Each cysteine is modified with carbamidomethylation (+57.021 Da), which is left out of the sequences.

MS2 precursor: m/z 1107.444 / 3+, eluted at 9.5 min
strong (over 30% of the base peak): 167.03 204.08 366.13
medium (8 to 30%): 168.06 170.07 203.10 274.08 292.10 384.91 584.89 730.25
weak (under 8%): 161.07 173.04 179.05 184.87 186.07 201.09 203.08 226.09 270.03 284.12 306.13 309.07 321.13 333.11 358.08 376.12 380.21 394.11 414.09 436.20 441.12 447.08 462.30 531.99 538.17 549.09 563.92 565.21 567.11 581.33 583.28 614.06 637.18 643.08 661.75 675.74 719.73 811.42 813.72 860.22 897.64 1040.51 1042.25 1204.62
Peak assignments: none made
Plausible peptides: unknown

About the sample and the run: The sample was sourced from Gallus gallus. The sample: strain: Hy-line Brown; material: serum; heat stress: chronic cyclic 27-35 °C; method: nanoLC-MS/MS Q-TOF positive mode. Peptides were generated by digestion with trypsin. Fragment tolerance: 0.5 m/z.